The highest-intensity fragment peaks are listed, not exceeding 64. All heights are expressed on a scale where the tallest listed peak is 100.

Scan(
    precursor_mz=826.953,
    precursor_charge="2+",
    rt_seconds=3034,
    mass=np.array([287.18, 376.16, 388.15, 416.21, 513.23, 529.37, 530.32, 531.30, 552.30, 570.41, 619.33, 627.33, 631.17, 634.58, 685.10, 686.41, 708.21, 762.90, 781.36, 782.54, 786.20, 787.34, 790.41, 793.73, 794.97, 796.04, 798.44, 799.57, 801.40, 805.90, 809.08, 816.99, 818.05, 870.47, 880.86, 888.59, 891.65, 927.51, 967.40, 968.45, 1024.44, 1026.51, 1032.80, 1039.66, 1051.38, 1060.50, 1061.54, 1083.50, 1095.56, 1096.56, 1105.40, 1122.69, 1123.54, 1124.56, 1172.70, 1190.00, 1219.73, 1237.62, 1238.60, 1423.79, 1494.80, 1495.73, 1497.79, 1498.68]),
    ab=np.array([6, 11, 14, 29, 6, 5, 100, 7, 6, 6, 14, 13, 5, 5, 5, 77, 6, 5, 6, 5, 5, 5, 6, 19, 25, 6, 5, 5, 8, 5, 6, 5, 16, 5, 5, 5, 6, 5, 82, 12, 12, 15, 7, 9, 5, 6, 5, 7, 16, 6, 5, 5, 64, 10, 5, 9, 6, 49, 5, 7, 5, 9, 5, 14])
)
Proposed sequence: (+229.16)-GEPGGPGADGVPGK(+229.16), probability 0.99
Modified residues: a TMT 6/10/11-plex tag on the N-terminus and a TMT 6/10/11-plex tag on K14
Formula: C66[13C]8H119N17[15N]2O23
Bonds covered: 10 of 13
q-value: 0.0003
Precursor neutral mass: 1651.891 Da
Peak assignments:
287.18: b(1)
376.16: y(1)
388.15: a(2)
416.21: b(2)
530.32: y(3)
531.30: y(3) M+1
552.30: b(4)-H2O
570.41: b(4)
619.33: y(12)^2+
627.33: b(5)
686.41: y(5)
781.36: b(7)
801.40: y(6)
818.05: precursor-H2O^2+
967.40: b(9)
968.45: b(9) M+1
1024.44: b(10)
1026.51: y(9)
1083.50: y(10)
1095.56: a(11)
1105.40: b(11)-H2O
1122.69: y(11)-H2O
1123.54: b(11)
1124.56: b(11) M+1
1219.73: y(12)-H2O
1237.62: y(12)
1238.60: y(12) M+1

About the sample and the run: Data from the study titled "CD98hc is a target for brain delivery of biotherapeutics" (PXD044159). Biological source: Homo sapiens. The proteins underwent trypsin digestion. MS2 spectra: CID, acquired on Orbitrap Fusion. The fragment scans are low resolution (about ±0.5 m/z).